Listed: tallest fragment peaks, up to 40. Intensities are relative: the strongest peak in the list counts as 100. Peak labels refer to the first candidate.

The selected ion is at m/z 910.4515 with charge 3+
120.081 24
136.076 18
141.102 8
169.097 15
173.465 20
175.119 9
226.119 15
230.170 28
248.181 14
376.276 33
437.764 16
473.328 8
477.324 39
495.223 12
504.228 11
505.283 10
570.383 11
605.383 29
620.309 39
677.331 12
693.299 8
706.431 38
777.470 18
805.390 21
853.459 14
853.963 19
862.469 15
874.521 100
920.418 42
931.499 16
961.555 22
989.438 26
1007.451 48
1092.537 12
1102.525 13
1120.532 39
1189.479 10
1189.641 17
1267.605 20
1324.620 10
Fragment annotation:
ion	m/z
y1	376.276
y2	477.324
y3	605.383
y4	706.431
y5	777.470
y6	874.521
y6 2+	437.764
y7	961.555
y10	1189.641
b3	505.283
b4	620.309
b5	677.331
b6	805.390
b7	920.418
b8	1007.451
b9	1120.532
b10	1267.605
b11	1324.620
b8-H2O	989.438
b9-H2O	1102.525
a9	1092.537
int. PA-CO	141.102
int. PA	169.097
immonium F	120.081
tag ion	230.170
Proposed sequence: [+229.1629]-TSSDGQDSLFGSEGGNSPATQTK[+229.1629]
Confidence in the match: confident
Runners-up: nothing close
Elemental formula: C107[13C]8H183N29[15N]2O45 | Monoisotopic mass: 2728.3193 Da | Precursor mass error: +4.9 ppm | Matched intensity: 77% | Cleavages seen: 17 of 22 | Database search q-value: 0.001 | Measured neutral mass: 2728.333 Da

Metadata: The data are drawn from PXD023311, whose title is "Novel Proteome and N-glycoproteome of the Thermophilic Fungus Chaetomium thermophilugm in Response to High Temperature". The sample comes from Thermochaetoides thermophila. Proteins were digested with trypsin. The fragmentation method was HCD, and the measurements were made on Q Exactive Plus.